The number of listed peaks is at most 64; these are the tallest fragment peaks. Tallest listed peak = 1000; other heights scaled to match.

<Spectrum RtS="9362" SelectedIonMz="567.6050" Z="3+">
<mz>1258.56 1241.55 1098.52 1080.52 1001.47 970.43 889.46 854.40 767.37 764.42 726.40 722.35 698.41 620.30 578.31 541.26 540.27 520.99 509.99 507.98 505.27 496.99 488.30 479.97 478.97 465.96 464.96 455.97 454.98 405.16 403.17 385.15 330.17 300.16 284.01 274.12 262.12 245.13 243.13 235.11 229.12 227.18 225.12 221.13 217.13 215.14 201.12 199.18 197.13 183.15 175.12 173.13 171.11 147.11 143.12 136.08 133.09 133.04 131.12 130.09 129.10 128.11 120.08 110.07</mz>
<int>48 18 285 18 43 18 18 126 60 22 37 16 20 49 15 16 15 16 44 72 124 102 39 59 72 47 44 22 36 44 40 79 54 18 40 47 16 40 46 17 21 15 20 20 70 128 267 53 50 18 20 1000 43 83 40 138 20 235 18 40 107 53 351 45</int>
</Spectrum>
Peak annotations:
147.11	y1+
505.27	y4+
620.30	y5+
767.37	y6+
854.40	y7+
1001.47	y8+
1098.52	y9+
1258.56	y10+
201.12	b2+
330.17	b3+
129.10	y1-H2O+
130.09	y1-NH3+
1080.52	y9-H2O+
173.13	a2+
215.14	int. EI-CO
217.13	int. PF-CO
225.12	int. EI-H2O
229.12	int. VE
235.11	int. FS
243.13	int. EI
245.13	int. PF
274.12	int. IC(+57.02)
385.15	int. EIC(+57.02)-H2O
403.17	int. EIC(+57.02)
405.16	int. C(+57.02)PF
120.08	immonium F
133.04	immonium C(cam)
Candidates: {"TVEIC(+57.02)PFSFDSRDK": "near certain"}
Modified residues: carbamidomethylation on C5 | Elemental formula: C74H113N19O25S | Error: +3.3 ppm | Matched intensity: 72% | Source protein: Targeting protein for Xklp2 (TPX2, Q9ULW0) | Residues: 532-545 | Taxon: Homo sapiens | Observed mass: 1699.793 Da | Order not shown by the fragments: T1-V2, S11-D13

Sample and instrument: Species of origin: Homo sapiens. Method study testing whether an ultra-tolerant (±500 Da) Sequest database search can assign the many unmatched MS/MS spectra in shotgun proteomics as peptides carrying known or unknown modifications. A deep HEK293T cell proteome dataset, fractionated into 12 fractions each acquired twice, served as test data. Experimental condition: strain: HEK293T; material: cells; method: Q Exactive, data-dependent MS/MS. Digestion enzyme: trypsin. Ion dissociation was performed by HCD.